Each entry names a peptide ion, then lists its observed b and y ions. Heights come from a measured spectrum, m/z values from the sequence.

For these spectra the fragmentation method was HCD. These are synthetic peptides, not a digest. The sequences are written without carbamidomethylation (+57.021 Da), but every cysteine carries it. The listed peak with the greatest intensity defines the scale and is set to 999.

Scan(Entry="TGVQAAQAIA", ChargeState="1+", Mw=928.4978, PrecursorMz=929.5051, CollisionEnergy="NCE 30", masses=np.array([159.076,258.145,386.203,457.241,528.278,656.336,727.373,840.457]), heights=np.array([90,330,480,709,659,420,999,210]), assignment=["b(2)","b(3)","b(4)","b(5)","b(6)","b(7)","b(8)","b(9)"])

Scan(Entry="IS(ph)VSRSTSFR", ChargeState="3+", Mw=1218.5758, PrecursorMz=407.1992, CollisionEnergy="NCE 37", masses=np.array([175.119,322.187,377.204,409.219,420.720,470.254,510.267,597.299]), heights=np.array([999,140,60,210,450,599,340,869]), assignment=["y(1)","y(2)","y(6)^2","y(3)","y(7)^2","y(8)^2","y(4)","y(5)"])

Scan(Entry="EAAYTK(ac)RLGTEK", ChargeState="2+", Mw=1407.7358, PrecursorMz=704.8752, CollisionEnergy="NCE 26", masses=np.array([147.113,201.087,272.124,276.155,377.203,434.225,435.187,487.785,536.235,547.309,567.301,569.317,604.835,631.822,640.354,703.410,862.442,873.515,974.563,975.526,1032.547,1133.595,1137.626,1208.663,1262.638]), heights=np.array([270,250,370,180,90,200,60,100,30,180,30,539,999,60,559,230,150,300,679,260,110,190,400,200,360]), assignment=["y(1)","b(2)","b(3)","y(2)","y(3)","y(4)","b(4)","y(8)^2","b(5)","y(5)","b(10)^2","y(9)^2","y(10)^2","b(11)^2","y(11)^2","y(6)","b(7)","y(7)","y(8)","b(8)","b(9)","b(10)","y(9)","y(10)","b(11)"])

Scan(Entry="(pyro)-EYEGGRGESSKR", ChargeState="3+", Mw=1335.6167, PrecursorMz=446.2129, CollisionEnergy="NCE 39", masses=np.array([175.119,195.627,239.143,275.103,303.214,332.175,390.246,410.225,438.736,467.247,477.278,531.768,606.321,663.342]), heights=np.array([430,10,30,60,60,20,70,20,100,999,170,529,30,180]), assignment=["y(1)","y(3)^2","y(4)^2","b(2)","y(2)","y(6)^2","y(3)","y(7)^2","y(8)^2","y(9)^2","y(4)","y(10)^2","y(5)","y(6)"])

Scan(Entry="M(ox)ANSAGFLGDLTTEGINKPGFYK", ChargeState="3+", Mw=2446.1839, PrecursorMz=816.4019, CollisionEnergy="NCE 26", masses=np.array([219.080,310.176,333.123,420.155,491.192,512.285,611.319,627.330,677.854,695.282,734.396,739.414,791.909,820.420,853.457,876.962,950.496,979.007,1014.525,1023.562,1058.042,1115.063,1150.582,1152.605,1253.652,1354.700,1639.833,1752.917]), heights=np.array([480,60,190,110,70,50,200,60,60,40,50,30,30,320,80,320,130,999,430,180,460,430,90,70,50,90,30,30]), assignment=["b(2)","y(2)","b(3)","b(4)","b(5)","y(9)^2","y(5)","y(11)^2","y(12)^2","b(7)","y(13)^2","y(6)","y(14)^2","y(15)^2","y(7)","y(16)^2","y(17)^2","y(18)^2","y(19)^2","y(9)","y(20)^2","y(21)^2","y(22)^2","y(10)","y(11)","y(12)","y(15)","y(16)"])

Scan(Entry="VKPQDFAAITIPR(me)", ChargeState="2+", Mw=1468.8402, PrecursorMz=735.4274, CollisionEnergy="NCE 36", masses=np.array([189.135,228.171,286.187,399.271,500.319,621.846,684.440,685.893,715.377,755.477,902.546,1017.573,1145.631,1242.684]), heights=np.array([70,60,230,100,400,440,629,180,30,609,559,999,290,719]), assignment=["y(1)","b(2)","y(2)","y(3)","y(4)","y(11)^2","y(6)","y(12)^2","b(6)","y(7)","y(8)","y(9)","y(10)","y(11)"])

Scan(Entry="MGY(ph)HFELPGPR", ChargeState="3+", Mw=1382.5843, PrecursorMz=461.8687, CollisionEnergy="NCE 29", masses=np.array([175.119,213.627,272.172,329.193,423.138,426.246,476.754,479.680,539.330,569.158,598.268,626.779,668.373,716.226,815.441,845.269,958.353]), heights=np.array([60,310,40,150,90,999,100,10,120,80,20,430,100,60,150,280,40]), assignment=["y(1)","y(4)^2","y(2)","y(3)","b(6)^2","y(4)","y(8)^2","b(7)^2","y(5)","b(4)","y(9)^2","y(10)^2","y(6)","b(5)","y(7)","b(6)","b(7)"])

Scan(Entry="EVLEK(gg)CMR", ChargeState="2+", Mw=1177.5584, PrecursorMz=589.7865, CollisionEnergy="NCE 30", masses=np.array([175.119,229.118,306.159,342.202,354.668,419.189,466.190,471.245,475.731,525.265,708.328,713.383,837.371,950.455,1049.523]), heights=np.array([160,430,120,60,70,120,460,20,679,60,709,10,889,999,20]), assignment=["y(1)","b(2)","y(2)","b(3)","y(4)^2","y(5)^2","y(3)","b(4)","y(6)^2","y(7)^2","y(4)","b(5)","y(5)","y(6)","y(7)"])

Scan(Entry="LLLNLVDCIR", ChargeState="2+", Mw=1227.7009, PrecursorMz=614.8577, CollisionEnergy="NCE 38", masses=np.array([175.119,227.175,288.203,340.259,448.234,454.302,563.261,567.386,662.329,775.413,889.456,1002.540,1115.624]), heights=np.array([270,999,80,70,719,80,639,30,859,500,819,679,70]), assignment=["y(1)","b(2)","y(2)","b(3)","y(3)","b(4)","y(4)","b(5)","y(5)","y(6)","y(7)","y(8)","y(9)"])

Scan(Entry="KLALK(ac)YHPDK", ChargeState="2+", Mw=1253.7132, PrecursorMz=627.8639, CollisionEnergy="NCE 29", masses=np.array([147.113,242.186,262.140,313.223,359.193,426.307,448.771,471.756,496.251,507.274,554.811,563.816,596.413,659.315,759.476,829.420,896.535,942.504,1013.541,1108.615,1126.625]), heights=np.array([120,170,110,90,719,30,20,30,100,70,270,350,70,170,80,290,549,290,999,80,490]), assignment=["y(1)","b(2)","y(2)","b(3)","y(3)","b(4)","b(7)^2","y(7)^2","y(4)","y(8)^2","b(9)^2","y(9)^2","b(5)","y(5)","b(6)","y(6)","b(7)","y(7)","y(8)","b(9)","y(9)"])

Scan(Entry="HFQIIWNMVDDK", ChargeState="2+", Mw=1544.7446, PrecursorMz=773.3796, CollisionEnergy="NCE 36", masses=np.array([147.113,262.140,285.135,377.167,413.193,476.235,526.277,607.276,639.361,721.319,825.441,907.398,939.484,1020.482,1070.524,1133.566,1261.625,1408.693]), heights=np.array([270,529,999,400,340,200,430,210,370,250,100,290,220,180,60,90,80,50]), assignment=["y(1)","y(2)","b(2)","y(3)","b(3)","y(4)","b(4)","y(5)","b(5)","y(6)","b(6)","y(7)","b(7)","y(8)","b(8)","y(9)","y(10)","y(11)"])

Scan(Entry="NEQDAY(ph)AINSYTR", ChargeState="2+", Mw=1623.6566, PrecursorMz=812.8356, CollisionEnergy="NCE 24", masses=np.array([175.119,244.093,276.167,372.151,439.230,487.178,526.262,558.215,627.264,640.305,691.293,753.389,755.814,801.245,824.426,872.282,985.366,1067.456,1138.493,1253.520,1381.578]), heights=np.array([130,370,160,320,190,250,330,130,40,849,729,350,140,250,819,190,160,789,559,999,60]), assignment=["y(1)","b(2)","y(2)","b(3)","y(3)","b(4)","y(4)","b(5)","y(10)^2","y(5)","y(11)^2","y(6)","y(12)^2","b(6)","y(7)","b(7)","b(8)","y(8)","y(9)","y(10)","y(11)"])

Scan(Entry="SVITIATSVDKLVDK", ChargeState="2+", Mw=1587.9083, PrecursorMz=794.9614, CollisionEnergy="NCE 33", masses=np.array([147.113,187.108,262.140,300.192,361.208,401.239,474.292,502.785,514.324,538.303,585.361,594.845,602.387,645.369,686.408,701.911,717.414,816.483,903.515,1004.562,1075.599,1188.683,1228.715,1289.731,1327.783,1402.815,1442.810]), heights=np.array([130,659,260,280,100,430,100,30,60,90,40,110,190,240,20,190,160,120,290,579,999,340,70,410,20,80,20]), assignment=["y(1)","b(2)","y(2)","b(3)","y(3)","b(4)","y(4)","y(9)^2","b(5)","y(10)^2","b(6)","y(11)^2","y(5)","y(12)^2","b(7)","y(13)^2","y(6)","y(7)","y(8)","y(9)","y(10)","y(11)","b(12)","y(12)","b(13)","y(13)","b(14)"])